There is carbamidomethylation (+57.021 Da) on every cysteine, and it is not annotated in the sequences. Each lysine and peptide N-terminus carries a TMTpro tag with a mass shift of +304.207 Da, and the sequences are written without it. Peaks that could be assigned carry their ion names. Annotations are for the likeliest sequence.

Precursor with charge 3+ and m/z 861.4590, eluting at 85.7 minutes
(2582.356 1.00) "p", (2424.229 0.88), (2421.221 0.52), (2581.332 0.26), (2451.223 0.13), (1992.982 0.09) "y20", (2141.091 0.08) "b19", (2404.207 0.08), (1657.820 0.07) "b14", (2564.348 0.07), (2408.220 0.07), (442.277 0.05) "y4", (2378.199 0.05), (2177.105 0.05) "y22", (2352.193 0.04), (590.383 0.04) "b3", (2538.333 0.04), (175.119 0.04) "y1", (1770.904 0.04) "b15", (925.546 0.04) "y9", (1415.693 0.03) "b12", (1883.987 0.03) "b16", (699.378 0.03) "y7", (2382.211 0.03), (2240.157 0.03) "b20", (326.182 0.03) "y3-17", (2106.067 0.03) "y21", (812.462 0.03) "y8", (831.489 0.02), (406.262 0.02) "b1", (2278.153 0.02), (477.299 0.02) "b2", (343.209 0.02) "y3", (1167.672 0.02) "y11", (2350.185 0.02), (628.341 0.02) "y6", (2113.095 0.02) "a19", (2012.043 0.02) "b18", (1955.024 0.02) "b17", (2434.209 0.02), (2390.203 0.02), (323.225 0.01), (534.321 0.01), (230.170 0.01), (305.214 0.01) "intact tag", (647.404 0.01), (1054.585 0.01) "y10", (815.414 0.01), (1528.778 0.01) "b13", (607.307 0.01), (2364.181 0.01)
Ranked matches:
1) TALPTSGSSTGELELLAGEVPAR with a sodium ion in place of a proton (+21.982 Da) (unlocalised), 90%
Protein: Epsin-1 (Epn1, O88339)
Residues: 411-433
Taxon: Rattus norvegicus
Precursor neutral mass: 2581.355 Da

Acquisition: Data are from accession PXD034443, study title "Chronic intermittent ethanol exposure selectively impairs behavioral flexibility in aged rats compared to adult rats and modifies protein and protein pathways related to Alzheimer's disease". Sample organism: Rattus norvegicus. The sample: material: hippocampus; time: aged (70 weeks old at start); tmt mix: ethanol gavage and water gavage rats; fraction: 20. Digested with trypsin. Instrument = Q Exactive HF.